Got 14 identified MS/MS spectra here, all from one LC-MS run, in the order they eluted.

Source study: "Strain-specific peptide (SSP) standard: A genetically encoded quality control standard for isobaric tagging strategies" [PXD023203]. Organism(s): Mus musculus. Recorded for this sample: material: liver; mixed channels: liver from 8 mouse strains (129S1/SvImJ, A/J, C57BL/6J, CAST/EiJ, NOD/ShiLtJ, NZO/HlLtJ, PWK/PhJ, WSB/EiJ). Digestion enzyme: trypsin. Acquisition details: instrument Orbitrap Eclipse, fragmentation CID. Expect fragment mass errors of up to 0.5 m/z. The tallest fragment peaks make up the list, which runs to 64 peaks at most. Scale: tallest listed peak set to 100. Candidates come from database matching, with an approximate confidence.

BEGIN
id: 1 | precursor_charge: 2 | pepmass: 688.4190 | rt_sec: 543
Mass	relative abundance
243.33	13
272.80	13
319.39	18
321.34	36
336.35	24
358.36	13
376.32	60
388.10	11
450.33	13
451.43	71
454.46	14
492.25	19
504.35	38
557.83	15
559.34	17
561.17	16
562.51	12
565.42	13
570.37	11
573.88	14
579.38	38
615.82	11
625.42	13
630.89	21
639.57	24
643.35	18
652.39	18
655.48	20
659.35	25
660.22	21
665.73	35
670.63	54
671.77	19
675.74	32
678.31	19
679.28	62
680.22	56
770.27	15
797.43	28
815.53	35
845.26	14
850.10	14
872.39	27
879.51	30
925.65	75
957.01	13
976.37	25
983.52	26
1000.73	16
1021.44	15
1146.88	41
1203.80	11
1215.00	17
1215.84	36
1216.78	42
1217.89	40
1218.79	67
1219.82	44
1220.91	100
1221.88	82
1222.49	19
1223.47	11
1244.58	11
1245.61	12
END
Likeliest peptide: [TMTpro]-AQGHVQK[TMTpro] (prob. 99%)
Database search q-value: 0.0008
From protein: NADH dehydrogenase (Ubiquinone) flavoprotein 3 (Ndufv3, Q91WP8)
Stretches of unproven order: H4-V5
Assignments: 451.43 y1; 579.38 y2; 815.53 y4; 1000.73 y6; 376.32 b1; 504.35 b2; 797.43 b5; 925.65 b6; 679.28 parent-H2O++

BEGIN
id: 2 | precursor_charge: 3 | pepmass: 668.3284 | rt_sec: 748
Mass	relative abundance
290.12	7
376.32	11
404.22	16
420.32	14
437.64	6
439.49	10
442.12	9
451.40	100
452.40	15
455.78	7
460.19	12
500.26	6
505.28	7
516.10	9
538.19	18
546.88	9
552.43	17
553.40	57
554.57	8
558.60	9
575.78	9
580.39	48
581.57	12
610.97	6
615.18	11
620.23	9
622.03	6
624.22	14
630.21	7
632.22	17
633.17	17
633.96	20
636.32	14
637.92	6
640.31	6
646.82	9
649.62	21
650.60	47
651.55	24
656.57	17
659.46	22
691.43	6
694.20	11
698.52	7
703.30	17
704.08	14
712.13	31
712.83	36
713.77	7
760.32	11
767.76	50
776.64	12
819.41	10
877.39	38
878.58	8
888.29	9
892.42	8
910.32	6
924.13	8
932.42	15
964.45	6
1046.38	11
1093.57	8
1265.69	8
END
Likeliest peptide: [TMTpro]-AEEGGESEGDASEK[TMTpro] (prob. 99%)
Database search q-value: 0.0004
From protein: 17S U2 SnRNP complex component HTATSF1 (Htatsf1, Q8BGC0)
Stretches of unproven order: E3-G4, G5-E6, A11-S12
Assignments: 451.40 y1; 580.39 y2; 910.32 y6; 455.78 y6++; 376.32 b1; 505.28 b2; 691.43 b4; 877.39 b6; 964.45 b7; 1093.57 b8; 575.78 b9++; 1265.69 b10; 712.13 b12++; 892.42 y6-H2O; 624.22 b10-H2O++; 703.30 b12-H2O++; 767.76 b13-H2O++; 452.40 y1 isotope; 581.57 y2 isotope; 878.58 b6 isotope

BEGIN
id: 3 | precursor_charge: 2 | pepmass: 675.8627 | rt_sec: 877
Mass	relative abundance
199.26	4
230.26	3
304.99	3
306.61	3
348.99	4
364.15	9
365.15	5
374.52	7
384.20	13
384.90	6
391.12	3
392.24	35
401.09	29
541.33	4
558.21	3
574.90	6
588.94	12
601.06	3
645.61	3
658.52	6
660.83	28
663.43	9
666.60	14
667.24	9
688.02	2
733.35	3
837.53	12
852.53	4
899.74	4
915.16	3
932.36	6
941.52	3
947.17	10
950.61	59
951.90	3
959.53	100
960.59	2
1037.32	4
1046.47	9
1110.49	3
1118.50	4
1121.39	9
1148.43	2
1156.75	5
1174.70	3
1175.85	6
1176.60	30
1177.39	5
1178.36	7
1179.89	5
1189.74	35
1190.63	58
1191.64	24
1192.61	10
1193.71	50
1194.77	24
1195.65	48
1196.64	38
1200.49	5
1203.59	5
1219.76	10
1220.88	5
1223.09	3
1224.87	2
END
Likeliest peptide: [TMTpro]-SPSSSSLPER (prob. 99%)
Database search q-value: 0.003
From protein: Uncharacterized protein C6orf132 homolog (Q91Z58)
Stretches of unproven order: P2-S4, P8-E9
Assignments: 401.09 y3; 959.53 y9; 392.24 b1; 663.43 b4; 837.53 b6; 950.61 b7; 1176.60 b9; 384.20 y3-NH3; 941.52 y9-H2O; 364.15 a1; 667.24 parent-H2O++; 960.59 y9 isotope

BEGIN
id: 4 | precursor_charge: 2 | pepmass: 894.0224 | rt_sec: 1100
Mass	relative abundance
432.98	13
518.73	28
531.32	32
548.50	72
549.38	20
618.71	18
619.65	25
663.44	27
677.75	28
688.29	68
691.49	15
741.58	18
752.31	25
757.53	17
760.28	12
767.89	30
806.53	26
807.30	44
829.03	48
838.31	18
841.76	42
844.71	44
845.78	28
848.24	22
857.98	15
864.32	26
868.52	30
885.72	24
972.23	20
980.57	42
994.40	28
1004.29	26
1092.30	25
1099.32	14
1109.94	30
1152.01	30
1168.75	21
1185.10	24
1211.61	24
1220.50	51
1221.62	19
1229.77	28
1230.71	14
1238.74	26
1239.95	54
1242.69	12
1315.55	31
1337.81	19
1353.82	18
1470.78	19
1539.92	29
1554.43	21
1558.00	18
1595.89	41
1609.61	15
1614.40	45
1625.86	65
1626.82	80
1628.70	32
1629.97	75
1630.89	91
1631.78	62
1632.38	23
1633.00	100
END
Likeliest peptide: [TMTpro]-EDEEK[TMTpro]PK[TMTpro] (prob. 95%)
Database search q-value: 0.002
From protein: Heat shock protein HSP 90-beta (Hsp90ab1, P11499)
Stretches of unproven order: P6-K7
Assignments: 548.50 y2; 980.57 y3; 1109.94 y4; 1238.74 y5; 1353.82 y6; 677.75 y6++; 807.30 b4; 1239.95 b5; 531.32 b2-H2O

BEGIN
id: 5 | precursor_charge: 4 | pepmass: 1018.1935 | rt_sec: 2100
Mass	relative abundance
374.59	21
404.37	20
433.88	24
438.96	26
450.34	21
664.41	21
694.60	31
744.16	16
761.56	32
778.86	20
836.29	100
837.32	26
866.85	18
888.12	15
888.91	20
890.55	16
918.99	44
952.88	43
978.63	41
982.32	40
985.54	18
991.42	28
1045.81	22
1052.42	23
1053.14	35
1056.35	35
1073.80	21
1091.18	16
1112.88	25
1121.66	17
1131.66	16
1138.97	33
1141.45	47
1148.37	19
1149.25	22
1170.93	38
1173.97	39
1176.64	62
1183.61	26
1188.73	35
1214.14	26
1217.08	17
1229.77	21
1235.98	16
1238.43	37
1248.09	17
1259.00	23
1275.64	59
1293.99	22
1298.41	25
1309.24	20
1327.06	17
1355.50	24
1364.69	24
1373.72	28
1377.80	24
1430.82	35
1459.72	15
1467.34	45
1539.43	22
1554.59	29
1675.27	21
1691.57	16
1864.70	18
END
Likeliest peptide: [TMTpro]-EGGGDSSASSPTEEEQEQGEMSAC[Carbamidomethyl]SDEGTAQEGK[TMTpro] (prob. 90%)
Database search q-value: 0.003
From protein: MARCKS-related protein (Marcksl1, P28667)
Stretches of unproven order: E1-S6, S7-S9, S10-E15, Q16-E17, Q18-E20, A23-T29, A30-K34
Assignments: 836.29 y5; 778.86 y12++; 888.12 y14++; 1173.97 y19++; 404.37 b6++; 1052.42 b9; 991.42 b17++; 1148.37 b20++; 1214.14 b21++; 982.32 b17-H2O++; 1238.43 y9 or y20++; 837.32 y5 isotope

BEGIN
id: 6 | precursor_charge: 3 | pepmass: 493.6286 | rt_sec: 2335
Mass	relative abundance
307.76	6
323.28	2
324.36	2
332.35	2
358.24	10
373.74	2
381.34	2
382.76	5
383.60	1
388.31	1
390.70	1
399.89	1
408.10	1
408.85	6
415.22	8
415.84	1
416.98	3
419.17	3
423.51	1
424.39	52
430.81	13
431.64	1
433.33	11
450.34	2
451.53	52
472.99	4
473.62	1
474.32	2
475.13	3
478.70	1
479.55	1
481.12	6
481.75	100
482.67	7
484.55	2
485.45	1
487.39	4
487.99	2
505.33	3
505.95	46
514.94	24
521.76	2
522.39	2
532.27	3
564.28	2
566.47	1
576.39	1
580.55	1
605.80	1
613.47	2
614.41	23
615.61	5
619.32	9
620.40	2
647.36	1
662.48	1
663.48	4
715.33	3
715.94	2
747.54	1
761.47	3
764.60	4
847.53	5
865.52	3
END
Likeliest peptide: [TMTpro]-ATSVTTYK[TMTpro] (prob. 98%)
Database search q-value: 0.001
From protein: Microsomal triglyceride transfer protein large subunit (Mttp, O08601)
Stretches of unproven order: A1-V4
Assignments: 451.53 y1; 614.41 y2; 358.24 y3++; 408.85 y4++; 663.48 b4; 764.60 b5; 865.52 b6; 514.94 b7++; 847.53 b6-H2O; 424.39 b6-H2O++; 505.95 b7-H2O++; 433.33 b6++ or y1-H2O; 615.61 y2 isotope

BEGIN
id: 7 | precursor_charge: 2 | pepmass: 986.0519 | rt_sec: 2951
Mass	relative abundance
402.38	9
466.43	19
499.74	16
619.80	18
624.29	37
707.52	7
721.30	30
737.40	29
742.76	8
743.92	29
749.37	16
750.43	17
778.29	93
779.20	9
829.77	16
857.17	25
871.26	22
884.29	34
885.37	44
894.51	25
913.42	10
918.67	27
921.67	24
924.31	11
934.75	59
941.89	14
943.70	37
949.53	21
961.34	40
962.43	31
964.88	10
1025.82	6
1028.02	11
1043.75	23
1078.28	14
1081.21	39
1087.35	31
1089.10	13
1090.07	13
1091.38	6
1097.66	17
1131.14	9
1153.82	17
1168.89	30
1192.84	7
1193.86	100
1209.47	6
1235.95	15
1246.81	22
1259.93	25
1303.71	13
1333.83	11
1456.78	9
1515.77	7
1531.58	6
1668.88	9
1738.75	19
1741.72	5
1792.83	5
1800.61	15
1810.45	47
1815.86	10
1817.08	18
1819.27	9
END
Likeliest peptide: [TMTpro]-K[TMTpro]FPPDGSAPYGAR (prob. 95%)
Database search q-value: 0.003
From protein: Fructose-1,6-bisphosphatase 1 (Fbp1, Q9QXD6)
Stretches of unproven order: P3-D5, S7-Y10, G11-R13
Assignments: 721.30 y7; 778.29 y8; 1087.35 y11; 737.40 b1; 884.29 b2; 1193.86 b5; 1668.88 b10; 779.20 y8 isotope

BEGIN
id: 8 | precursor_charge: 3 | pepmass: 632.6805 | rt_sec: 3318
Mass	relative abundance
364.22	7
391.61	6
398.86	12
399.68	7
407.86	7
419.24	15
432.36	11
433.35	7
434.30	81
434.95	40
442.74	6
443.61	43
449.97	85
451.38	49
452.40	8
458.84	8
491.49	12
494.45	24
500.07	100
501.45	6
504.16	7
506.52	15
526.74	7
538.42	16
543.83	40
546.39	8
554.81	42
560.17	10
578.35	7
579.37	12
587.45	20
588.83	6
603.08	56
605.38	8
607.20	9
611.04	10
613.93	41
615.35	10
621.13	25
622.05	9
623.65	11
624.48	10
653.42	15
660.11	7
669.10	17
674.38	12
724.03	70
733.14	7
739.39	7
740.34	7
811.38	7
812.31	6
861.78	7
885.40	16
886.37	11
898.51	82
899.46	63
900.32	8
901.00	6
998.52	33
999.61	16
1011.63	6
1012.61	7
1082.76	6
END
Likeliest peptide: [TMTpro]-NPNPSALPQLQEQR (prob. 90%)
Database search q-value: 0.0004
From protein: Alpha-2-antiplasmin (Serpinf2, Q61247)
Stretches of unproven order: P2-S5, P8-L10, E12-R14
Assignments: 432.36 y3; 560.17 y4; 898.51 y7; 449.97 y7++; 1011.63 y8; 506.52 y8++; 1082.76 y9; 739.39 y13++; 419.24 b1; 885.40 b6; 998.52 b7; 500.07 b7++; 669.10 b10++; 733.14 b11++; 724.03 b11-H2O++; 886.37 b6 isotope; 999.61 b7 isotope

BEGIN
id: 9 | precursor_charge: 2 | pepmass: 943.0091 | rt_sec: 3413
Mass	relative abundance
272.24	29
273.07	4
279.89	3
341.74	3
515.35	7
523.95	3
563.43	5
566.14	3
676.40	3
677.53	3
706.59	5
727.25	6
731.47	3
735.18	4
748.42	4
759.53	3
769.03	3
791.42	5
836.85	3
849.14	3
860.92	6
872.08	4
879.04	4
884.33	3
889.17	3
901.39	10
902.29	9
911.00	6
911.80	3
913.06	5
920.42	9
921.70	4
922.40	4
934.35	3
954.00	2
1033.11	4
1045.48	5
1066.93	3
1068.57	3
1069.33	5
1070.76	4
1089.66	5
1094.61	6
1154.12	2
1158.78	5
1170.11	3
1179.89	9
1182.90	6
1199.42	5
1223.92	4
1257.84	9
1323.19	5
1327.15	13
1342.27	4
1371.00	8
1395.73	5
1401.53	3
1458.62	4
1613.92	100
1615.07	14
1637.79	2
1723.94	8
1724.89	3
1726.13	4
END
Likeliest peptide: [TMTpro]-ETGNPGGQLVLAGDPR (prob. 90%)
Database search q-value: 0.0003
From protein: Putative helicase MOV-10 (Mov10, P23249)
Stretches of unproven order: E1-N4, P5-Q8, A12-D14, P15-R16
Assignments: 272.24 y2; 515.35 y5; 1179.89 y12; 706.59 b4; 1045.48 b8; 1158.78 b9; 1257.84 b10; 1371.00 b11; 1613.92 b14; 934.35 parent-H2O++; 1615.07 b14 isotope

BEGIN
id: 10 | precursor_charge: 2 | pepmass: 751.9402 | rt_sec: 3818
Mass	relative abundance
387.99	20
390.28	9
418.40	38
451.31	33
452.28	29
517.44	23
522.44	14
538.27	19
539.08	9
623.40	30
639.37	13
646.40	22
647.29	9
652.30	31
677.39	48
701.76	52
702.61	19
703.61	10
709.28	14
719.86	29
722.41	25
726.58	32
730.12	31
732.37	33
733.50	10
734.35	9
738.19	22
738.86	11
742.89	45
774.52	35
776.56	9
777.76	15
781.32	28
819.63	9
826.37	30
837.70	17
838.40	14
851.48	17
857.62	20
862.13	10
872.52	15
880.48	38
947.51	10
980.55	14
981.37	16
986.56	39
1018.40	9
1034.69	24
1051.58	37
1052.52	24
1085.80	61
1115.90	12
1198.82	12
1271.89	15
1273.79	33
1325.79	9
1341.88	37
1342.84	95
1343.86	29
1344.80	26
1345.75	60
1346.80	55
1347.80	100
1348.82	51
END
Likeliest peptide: [TMTpro]-FAEEVTAK[TMTpro] (prob. 99%)
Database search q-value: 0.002
From protein: Succinyl-CoA:glutarate CoA-transferase (Sugct, Q7TNE1)
Stretches of unproven order: none
Assignments: 451.31 y1; 522.44 y2; 623.40 y3; 722.41 y4; 851.48 y5; 980.55 y6; 1051.58 y7; 452.28 b1; 652.30 b3; 781.32 b4; 880.48 b5; 981.37 b6; 742.89 parent-H2O++

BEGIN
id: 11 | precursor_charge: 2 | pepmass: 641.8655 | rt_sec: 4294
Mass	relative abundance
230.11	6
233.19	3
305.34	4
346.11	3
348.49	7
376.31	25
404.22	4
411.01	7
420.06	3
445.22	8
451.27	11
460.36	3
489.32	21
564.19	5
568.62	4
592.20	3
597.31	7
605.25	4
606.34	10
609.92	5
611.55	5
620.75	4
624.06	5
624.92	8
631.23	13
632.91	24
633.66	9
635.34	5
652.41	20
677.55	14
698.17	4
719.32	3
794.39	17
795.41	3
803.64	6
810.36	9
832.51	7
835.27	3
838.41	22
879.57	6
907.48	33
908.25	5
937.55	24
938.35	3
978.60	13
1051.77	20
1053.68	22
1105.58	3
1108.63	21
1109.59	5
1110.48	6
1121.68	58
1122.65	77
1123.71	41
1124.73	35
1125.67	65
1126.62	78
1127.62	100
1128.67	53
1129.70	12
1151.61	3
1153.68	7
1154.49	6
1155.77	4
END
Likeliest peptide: [TMTpro]-ALYWVNGR (prob. 99%)
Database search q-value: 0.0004
From protein: Apolipoprotein B-100 (Apob, E9Q414)
Stretches of unproven order: N6-G7
Assignments: 346.11 y3; 445.22 y4; 631.23 y5; 794.39 y6; 907.48 y7; 376.31 b1; 489.32 b2; 652.41 b3; 838.41 b4; 937.55 b5; 1108.63 b7; 632.91 parent-H2O++; 795.41 y6 isotope; 938.35 b5 isotope; 1109.59 b7 isotope

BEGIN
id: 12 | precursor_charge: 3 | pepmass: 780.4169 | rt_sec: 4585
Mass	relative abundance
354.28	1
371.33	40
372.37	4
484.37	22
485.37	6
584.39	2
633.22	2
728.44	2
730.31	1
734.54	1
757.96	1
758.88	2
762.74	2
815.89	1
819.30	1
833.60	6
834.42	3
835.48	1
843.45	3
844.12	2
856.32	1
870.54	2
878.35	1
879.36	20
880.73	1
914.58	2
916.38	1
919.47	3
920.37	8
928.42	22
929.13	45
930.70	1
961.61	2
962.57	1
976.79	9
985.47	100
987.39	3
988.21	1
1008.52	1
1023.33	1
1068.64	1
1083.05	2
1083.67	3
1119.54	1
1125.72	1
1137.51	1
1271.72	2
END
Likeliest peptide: [TMTpro]-TQVTVQYM[Oxidation]QDNGAVIPVR (prob. 90%)
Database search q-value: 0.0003
From protein: S-adenosylmethionine synthase isoform type-1 (Mat1a, Q91X83)
Stretches of unproven order: T1-V5, Q6-M8, Q9-G12, P16-R18
Assignments: 371.33 y3; 484.37 y4; 1068.64 y10; 833.60 b5; 843.45 b12++; 879.36 b13++; 928.42 b14++; 985.47 b15++; 919.47 b14-H2O++; 372.37 y3 isotope; 485.37 y4 isotope

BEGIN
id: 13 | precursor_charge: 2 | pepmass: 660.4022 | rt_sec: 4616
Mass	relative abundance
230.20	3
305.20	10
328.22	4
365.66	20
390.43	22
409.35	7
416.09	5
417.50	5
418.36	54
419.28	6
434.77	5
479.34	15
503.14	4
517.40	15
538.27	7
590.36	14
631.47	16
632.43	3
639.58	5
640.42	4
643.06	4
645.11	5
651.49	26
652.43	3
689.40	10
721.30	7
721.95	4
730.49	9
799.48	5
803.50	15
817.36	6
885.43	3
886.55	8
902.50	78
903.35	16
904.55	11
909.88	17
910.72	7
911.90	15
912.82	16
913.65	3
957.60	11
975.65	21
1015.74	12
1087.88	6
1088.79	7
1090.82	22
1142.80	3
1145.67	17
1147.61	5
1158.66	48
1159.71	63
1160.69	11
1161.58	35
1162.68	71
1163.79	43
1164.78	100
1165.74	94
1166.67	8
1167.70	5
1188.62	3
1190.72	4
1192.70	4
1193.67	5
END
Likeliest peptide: [TMTpro]-IVNVSSALGR (prob. 99%)
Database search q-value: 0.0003
From protein: 17-beta-hydroxysteroid dehydrogenase type 6 (Hsd17b6, Q9R092)
Stretches of unproven order: S5-A7
Assignments: 590.36 y6; 689.40 y7; 803.50 y8; 902.50 y9; 418.36 b1; 517.40 b2; 631.47 b3; 730.49 b4; 975.65 b7; 1088.79 b8; 1145.67 b9; 328.22 y3-NH3; 885.43 y9-NH3; 799.48 b5-H2O; 886.55 b6-H2O; 957.60 b7-H2O; 390.43 a1; 651.49 parent-H2O++; 419.28 b1 isotope; 632.43 b3 isotope; 903.35 y9 isotope

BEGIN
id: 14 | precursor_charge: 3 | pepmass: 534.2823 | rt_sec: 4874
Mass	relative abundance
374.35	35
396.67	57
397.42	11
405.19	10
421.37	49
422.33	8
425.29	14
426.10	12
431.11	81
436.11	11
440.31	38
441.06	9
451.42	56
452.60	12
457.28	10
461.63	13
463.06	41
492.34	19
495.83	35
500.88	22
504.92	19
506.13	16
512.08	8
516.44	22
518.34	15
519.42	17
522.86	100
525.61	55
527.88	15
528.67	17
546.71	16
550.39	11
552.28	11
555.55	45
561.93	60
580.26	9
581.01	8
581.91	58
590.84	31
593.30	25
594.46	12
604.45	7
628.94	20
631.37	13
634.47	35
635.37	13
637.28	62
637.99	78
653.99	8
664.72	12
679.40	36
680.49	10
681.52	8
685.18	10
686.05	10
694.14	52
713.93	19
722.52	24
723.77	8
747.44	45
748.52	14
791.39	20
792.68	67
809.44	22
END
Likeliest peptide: [TMTpro]-EMNLSETAFVR (prob. 99%)
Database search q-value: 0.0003
From protein: Phenazine biosynthesis-like domain-containing protein 2 (Pbld2, Q9CXN7)
Stretches of unproven order: E1-N3
Assignments: 421.37 y3; 492.34 y4; 593.30 y5; 722.52 y6; 809.44 y7; 679.40 b3; 792.68 b4; 440.31 b5++; 504.92 b6++; 555.55 b7++; 590.84 b8++; 664.72 b9++; 713.93 b10++; 528.67 parent-H2O+++; 422.33 y3 isotope; 594.46 y5 isotope; 680.49 b3 isotope